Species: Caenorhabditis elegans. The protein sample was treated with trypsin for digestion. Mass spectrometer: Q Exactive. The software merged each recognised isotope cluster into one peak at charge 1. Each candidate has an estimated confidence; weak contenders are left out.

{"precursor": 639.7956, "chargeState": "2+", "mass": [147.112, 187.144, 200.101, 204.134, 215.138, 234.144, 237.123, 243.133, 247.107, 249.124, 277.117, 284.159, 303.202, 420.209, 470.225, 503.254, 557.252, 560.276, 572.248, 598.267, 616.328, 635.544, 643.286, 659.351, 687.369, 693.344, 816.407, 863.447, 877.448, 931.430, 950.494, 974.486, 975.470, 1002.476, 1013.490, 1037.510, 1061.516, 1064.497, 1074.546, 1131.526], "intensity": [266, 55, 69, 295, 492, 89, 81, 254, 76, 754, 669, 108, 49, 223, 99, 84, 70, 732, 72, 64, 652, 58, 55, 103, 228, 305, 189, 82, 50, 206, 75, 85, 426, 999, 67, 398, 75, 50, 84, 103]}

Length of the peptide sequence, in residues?
12 amino acid residues.

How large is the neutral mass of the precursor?
Mass (neutral) 1277.577 Da, computed as (m/z − 1.00728) × 2.

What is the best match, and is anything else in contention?
FEAN[Deamidated]EAPVSGEK
Confidence: high, 98%

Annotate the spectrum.
y1 at 147.112 | y4 at 420.209 | y6 at 616.328 | y7 at 687.369 | y8 at 816.407 | y9 at 931.430 | y10 at 1002.476 | y11 at 1131.526 | b2 at 277.117 | y11-H2O²⁺ at 557.252 | a2 at 249.124 | int(PVS) at 284.159 | int(PVSGE) at 470.225

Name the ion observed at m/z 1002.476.
Identity of m/z 1002.476: y10 - the last 10 residues (ANEAPVSGEK), charge 1+.

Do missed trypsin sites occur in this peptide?
Missed cleavages: none.

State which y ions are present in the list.
y1, y4, y6, y7, y8, y9, y10 and y11.